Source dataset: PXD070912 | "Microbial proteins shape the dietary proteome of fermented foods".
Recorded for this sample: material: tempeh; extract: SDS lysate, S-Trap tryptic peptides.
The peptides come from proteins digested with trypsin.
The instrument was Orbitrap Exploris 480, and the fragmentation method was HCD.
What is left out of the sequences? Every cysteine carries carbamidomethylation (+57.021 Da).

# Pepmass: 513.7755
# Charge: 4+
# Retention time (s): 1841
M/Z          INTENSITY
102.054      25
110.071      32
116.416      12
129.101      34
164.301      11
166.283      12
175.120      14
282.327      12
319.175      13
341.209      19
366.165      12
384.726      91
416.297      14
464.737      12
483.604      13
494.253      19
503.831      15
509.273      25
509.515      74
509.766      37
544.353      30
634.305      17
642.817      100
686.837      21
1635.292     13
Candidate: RGSRSQQQLQDSHQKIR
Confidence in the match: fairly confident, 90%
Runners-up: none
Modifications: none | Precursor error: -0.2 ppm | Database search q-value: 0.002
Peak annotations: b11²⁺ 642.817, y6²⁺ 384.726, precursor-NH3⁴⁺ 509.515, precursor-NH3⁴⁺ iso1 509.766, immonium H 110.071, y4 544.353, precursor-H2O⁴⁺ 509.273, y5²⁺ 341.209, b11-NH3²⁺ 634.305, y1 175.120, y3 416.297, b8²⁺ 464.737